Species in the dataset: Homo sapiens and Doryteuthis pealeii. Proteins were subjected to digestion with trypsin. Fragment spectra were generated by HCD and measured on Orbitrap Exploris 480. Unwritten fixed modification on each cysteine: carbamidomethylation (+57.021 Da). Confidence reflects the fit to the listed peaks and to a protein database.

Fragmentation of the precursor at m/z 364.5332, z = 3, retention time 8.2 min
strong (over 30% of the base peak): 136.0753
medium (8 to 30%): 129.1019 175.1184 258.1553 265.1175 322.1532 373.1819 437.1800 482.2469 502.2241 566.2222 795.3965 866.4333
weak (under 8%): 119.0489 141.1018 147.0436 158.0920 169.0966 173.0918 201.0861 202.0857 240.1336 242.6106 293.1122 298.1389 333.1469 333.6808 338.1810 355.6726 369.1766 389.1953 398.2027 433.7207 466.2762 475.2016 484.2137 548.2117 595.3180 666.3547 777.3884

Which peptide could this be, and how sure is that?
KPAEAERYK [very high]

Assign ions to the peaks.
y3+ +RYK: 466.28
y4+ +E: 595.32
y5+ +A: 666.35
y5++: 333.68
y6+ +E: 795.40
y6++: 398.20
y7+ +A: 866.43
y7++: 433.72
y8++ +P: 482.25
y1-H2O+: 129.10
y6-H2O+: 777.39
y6-H2O++: 389.20
b5-H2O++: 240.13
internal PA-CO: 141.10
internal PA: 169.10
internal AE-CO: 173.09
internal AE: 201.09
internal PAE: 298.14
internal PAEA: 369.18
immonium Y: 136.08

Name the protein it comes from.
Flotillin-1 (FLOT1, O75955, Homo sapiens), residues 285 to 293.

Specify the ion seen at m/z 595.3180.
The ion at m/z 595.3180 is y4+, corresponding to the last 4 residues (ERYK), charge 1+.

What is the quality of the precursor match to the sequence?
The calculated m/z is 364.5330, so the error is +0.6 ppm.

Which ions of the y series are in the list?
y3, y4, y5, y6, y7 and y8.